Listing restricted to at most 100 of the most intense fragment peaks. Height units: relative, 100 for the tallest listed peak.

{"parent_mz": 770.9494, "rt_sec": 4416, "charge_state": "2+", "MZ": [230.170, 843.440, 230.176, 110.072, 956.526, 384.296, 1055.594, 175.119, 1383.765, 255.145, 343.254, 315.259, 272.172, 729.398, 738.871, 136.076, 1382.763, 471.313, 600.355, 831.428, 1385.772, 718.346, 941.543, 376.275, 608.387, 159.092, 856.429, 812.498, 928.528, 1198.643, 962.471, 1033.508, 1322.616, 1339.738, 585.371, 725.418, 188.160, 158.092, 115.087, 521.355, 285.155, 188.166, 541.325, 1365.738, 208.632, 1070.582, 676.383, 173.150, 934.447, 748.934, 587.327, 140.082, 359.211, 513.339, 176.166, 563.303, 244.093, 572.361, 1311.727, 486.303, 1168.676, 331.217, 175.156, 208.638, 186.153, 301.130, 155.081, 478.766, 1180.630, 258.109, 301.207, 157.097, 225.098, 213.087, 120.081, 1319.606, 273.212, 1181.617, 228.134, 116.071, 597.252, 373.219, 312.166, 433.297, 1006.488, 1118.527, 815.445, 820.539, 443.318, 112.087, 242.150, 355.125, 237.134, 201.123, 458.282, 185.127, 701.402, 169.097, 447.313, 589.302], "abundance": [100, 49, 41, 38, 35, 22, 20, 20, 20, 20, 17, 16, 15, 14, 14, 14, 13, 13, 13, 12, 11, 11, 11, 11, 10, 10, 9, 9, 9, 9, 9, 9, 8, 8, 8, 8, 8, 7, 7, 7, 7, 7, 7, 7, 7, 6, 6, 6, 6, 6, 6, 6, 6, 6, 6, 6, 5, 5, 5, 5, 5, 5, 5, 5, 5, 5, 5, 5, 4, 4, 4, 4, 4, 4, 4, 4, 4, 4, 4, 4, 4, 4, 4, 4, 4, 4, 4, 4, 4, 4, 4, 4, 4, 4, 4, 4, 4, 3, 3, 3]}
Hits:
1. (tmt)-LQEENLVITPR (firm)
Mods: a TMT 6/10/11-plex tag on the N-terminus
Elemental formula: C65[13C]4H118N17[15N]O21
Mass error: +1.2 ppm
Explained intensity: 45%
Backbone bonds with an ion: 10 of 10
Species: Homo sapiens
Precursor neutral mass: 1539.884 Da
Peak identities: intact tag 230.17, b5 843.44, b6 956.53, b7 1055.59, y1 175.12, y2-NH3 255.15, b1 343.25, a1 315.26, y2 272.17, b4 729.40, b2 471.31, b3 600.36, y8 941.54, y7 812.50, a6 928.53, y10 1198.64, y5 585.37, y1-NH3 158.09, y9 1070.58, a3 572.36, y4 486.30, b8 1168.68, y10-H2O 1180.63, y10-NH3 1181.62, y3 373.22, a5 815.45, a2 443.32, imm. R-NH3 112.09, a4 701.40

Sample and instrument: The sample originates from Homo sapiens. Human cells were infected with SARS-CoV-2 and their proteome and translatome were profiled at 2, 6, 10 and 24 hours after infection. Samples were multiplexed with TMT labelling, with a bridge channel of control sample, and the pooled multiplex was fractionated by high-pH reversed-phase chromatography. Protease used: trypsin. Measured on Q Exactive HF (HCD).